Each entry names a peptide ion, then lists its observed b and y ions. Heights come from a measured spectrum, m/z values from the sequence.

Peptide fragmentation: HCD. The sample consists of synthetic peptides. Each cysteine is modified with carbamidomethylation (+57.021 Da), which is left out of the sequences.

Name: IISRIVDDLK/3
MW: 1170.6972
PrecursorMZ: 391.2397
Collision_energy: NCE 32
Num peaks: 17
147.113 91 y_1
227.175 4 b_2
235.658 1 b_4²⁺
260.197 100 y_2
375.224 12 y_3
429.756 1 y_7²⁺
470.309 7 b_4
473.272 29 y_8²⁺
490.251 5 y_4
529.814 31 y_9²⁺
583.393 1 b_5
589.319 4 y_5
682.461 1 b_6
702.403 4 y_6
797.488 1 b_7
912.515 9 b_8
945.536 2 y_8

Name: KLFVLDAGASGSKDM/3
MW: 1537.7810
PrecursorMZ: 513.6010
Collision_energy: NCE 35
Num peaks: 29
150.058 24 y_1
240.610 1 y_4²⁺
242.186 12 b_2
265.085 9 y_2
269.121 3 y_5²⁺
301.207 5 b_5²⁺
312.637 33 y_6²⁺
348.155 4 y_7²⁺
358.721 12 b_6²⁺
389.255 14 b_3
393.180 36 y_3
394.239 11 b_7²⁺
412.184 1 y_9²⁺
422.750 5 b_8²⁺
458.269 1 b_9²⁺
480.212 33 y_4
488.323 52 b_4
501.785 1 b_10²⁺
537.234 76 y_5
601.407 21 b_5
624.266 100 y_6
695.303 13 y_7
716.434 73 b_6
752.324 19 y_8
787.471 9 b_7
823.361 4 y_9
844.493 45 b_8
915.530 13 b_9
938.388 2 y_10

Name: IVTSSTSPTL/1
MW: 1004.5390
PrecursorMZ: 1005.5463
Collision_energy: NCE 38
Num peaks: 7
132.102 4 y_1
213.160 64 b_2
233.150 47 y_2
314.207 17 b_3
330.202 100 y_3
401.239 4 b_4
417.234 16 y_4

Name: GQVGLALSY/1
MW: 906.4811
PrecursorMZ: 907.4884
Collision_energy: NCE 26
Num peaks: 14
182.081 1 y_1
186.087 6 b_2
269.113 11 y_2
285.156 6 b_3
342.177 8 b_4
382.197 5 y_3
453.234 4 y_4
455.261 20 b_5
526.298 52 b_6
566.318 3 y_5
623.340 7 y_6
639.382 100 b_7
722.408 10 y_7
726.414 35 b_8

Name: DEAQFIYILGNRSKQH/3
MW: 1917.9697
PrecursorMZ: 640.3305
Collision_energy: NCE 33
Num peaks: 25
156.077 55 y_1
245.077 100 b_2
284.135 6 y_2
316.114 22 b_3
385.207 1 y_6²⁺
412.230 2 y_3
413.718 6 y_7²⁺
444.173 9 b_4
470.260 13 y_8²⁺
499.262 3 y_4
526.802 16 y_9²⁺
591.241 5 b_5
608.333 44 y_10²⁺
655.363 2 y_5
664.875 30 y_11²⁺
738.410 36 y_12²⁺
769.406 5 y_6
802.439 12 y_13²⁺
826.428 35 y_7
837.957 12 y_14²⁺
939.512 34 y_8
1052.596 16 y_9
1215.659 19 y_10
1328.743 3 y_11
1475.812 2 y_12

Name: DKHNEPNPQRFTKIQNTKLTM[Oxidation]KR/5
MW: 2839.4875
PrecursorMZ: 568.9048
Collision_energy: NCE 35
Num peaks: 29
175.119 75 y_1
244.129 16 b_2
248.119 5 b_4²⁺
276.152 7 y_4²⁺
303.214 12 y_2
312.640 10 b_5²⁺
332.694 5 y_5²⁺
361.167 11 b_6²⁺
381.188 9 b_3
396.742 4 y_6²⁺
418.188 8 b_7²⁺
447.266 4 y_7²⁺
450.249 9 y_3
455.222 3 b_11³⁺
495.231 11 b_4
504.287 15 y_8²⁺
551.297 37 y_4
568.316 14 y_9²⁺
569.297 100 b_14³⁺
624.274 24 b_5
624.858 12 y_10²⁺
637.031 5 y_15³⁺
664.381 43 y_5
669.382 54 y_16³⁺
726.379 5 b_18³⁺
739.748 20 y_18³⁺
792.476 9 y_6
796.900 5 b_13²⁺
1007.567 5 y_8

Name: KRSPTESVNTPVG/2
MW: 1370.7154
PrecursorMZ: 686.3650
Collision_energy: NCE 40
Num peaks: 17
175.108 15 y_2
272.160 100 y_3
285.203 7 b_2
350.193 3 b_6²⁺
372.235 6 b_3
373.208 12 y_4
393.709 12 b_7²⁺
443.243 8 b_8²⁺
500.265 11 b_9²⁺
550.788 4 b_10²⁺
570.336 2 b_5
599.315 3 b_11²⁺
699.378 19 b_6
786.410 15 b_7
885.479 15 b_8
999.522 28 b_9
1100.569 10 b_10

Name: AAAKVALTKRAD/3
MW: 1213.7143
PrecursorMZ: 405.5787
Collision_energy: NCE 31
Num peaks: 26
134.045 2 y_1
143.081 48 b_2
205.082 1 y_2
214.119 3 b_3
245.143 2 y_4²⁺
256.663 2 b_6²⁺
295.666 15 y_5²⁺
342.214 5 b_4
352.208 13 y_6²⁺
361.183 18 y_3
387.727 23 y_7²⁺
437.261 46 y_8²⁺
441.282 18 b_5
489.278 47 y_4
501.309 64 y_9²⁺
505.827 2 b_10²⁺
512.319 30 b_6
536.827 80 y_10²⁺
541.346 1 b_11²⁺
572.346 42 y_11²⁺
590.326 97 y_5
625.403 6 b_7
703.410 46 y_6
774.447 100 y_7
873.515 64 y_8
1001.610 2 y_9

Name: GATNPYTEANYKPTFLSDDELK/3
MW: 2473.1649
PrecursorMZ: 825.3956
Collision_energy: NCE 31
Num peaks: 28
129.066 23 b_2
147.113 15 y_1
230.114 20 b_3
260.197 24 y_2
344.156 14 b_4
389.239 8 y_3
504.266 16 y_4
582.793 14 y_10²⁺
619.293 8 y_5
646.840 5 y_11²⁺
706.325 26 y_6
785.393 4 y_13²⁺
819.409 16 y_7
820.912 13 y_14²⁺
885.433 12 y_15²⁺
905.400 9 b_9
935.957 26 y_16²⁺
966.478 16 y_8
1017.489 20 y_17²⁺
1066.015 66 y_18²⁺
1067.526 22 y_9
1123.037 4 y_19²⁺
1164.578 100 y_10
1292.673 15 y_11
1310.601 2 b_12
1569.780 7 y_13
1640.817 4 y_14
1769.859 2 y_15

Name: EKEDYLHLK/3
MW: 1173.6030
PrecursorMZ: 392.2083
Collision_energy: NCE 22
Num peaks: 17
147.113 16 y_1
199.132 24 y_3²⁺
255.674 15 y_4²⁺
260.197 29 y_2
337.205 93 y_5²⁺
387.187 4 b_3
394.719 21 y_6²⁺
397.256 100 y_3
458.214 8 b_7²⁺
459.240 27 y_7²⁺
502.214 14 b_4
510.340 45 y_4
514.756 30 b_8²⁺
523.287 18 y_8²⁺
665.278 10 b_5
673.403 10 y_5
788.430 3 y_6